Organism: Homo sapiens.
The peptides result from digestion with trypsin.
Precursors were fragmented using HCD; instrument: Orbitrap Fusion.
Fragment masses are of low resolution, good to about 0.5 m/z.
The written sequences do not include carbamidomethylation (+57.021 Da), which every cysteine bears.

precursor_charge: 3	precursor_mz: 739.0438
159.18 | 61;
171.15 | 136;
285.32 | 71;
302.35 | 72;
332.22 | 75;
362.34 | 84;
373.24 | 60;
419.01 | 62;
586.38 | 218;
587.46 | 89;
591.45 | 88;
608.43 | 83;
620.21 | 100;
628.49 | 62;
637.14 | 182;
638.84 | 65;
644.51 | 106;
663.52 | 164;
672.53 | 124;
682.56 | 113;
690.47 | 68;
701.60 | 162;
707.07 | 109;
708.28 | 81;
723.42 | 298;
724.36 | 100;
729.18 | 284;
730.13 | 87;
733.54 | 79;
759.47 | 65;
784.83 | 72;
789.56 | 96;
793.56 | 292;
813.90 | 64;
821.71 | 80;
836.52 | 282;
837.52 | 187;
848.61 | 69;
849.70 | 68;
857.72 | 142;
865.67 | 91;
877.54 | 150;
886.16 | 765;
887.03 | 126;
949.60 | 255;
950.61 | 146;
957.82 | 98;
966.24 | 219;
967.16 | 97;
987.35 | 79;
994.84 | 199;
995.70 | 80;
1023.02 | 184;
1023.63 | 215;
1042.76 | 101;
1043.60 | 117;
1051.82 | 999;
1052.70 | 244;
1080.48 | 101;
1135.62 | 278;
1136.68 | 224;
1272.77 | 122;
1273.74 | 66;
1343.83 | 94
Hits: {"LGGGCGQELAHWIIHGRPEK": "99%"}
Elemental formula: C97H151N31O27S
Mass error: -0.9 ppm
Bonds covered: 16 of 19
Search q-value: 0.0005
Protein match: Sarcosine dehydrogenase, mitochondrial (SARDH, Q9UL12)
Protein positions: 416-435
Protein's organism: Homo sapiens
Termini: one end was not made by the enzyme
Assigned peaks: 159.18 -> immonium W; 171.15 -> b2; 285.32 -> b4; 362.34 -> y6 2+; 373.24 -> y3; 586.38 -> y5; 587.46 -> y5 M+1; 637.14 -> y10 2+; 644.51 -> y16 3+; 663.52 -> y11-H2O 2+ or y17 3+; 672.53 -> y11 2+; 682.56 -> y18 3+; 701.60 -> y19 3+; 723.42 -> y6; 724.36 -> y6 M+1; 729.18 -> y12 2+; 759.47 -> b8; 793.56 -> y13 2+; 836.52 -> y7; 837.52 -> y7 M+1; 848.61 -> y14-H2O 2+; 857.72 -> y14 2+; 886.16 -> y15 2+; 949.60 -> y8; 950.61 -> y8 M+1; 966.24 -> y16 2+; 994.84 -> y17 2+; 1023.02 -> y18 2+; 1042.76 -> y19-H2O 2+; 1051.82 -> y19 2+; 1080.48 -> b11; 1135.62 -> y9; 1136.68 -> y9 M+1; 1272.77 -> y10; 1273.74 -> y10 M+1; 1343.83 -> y11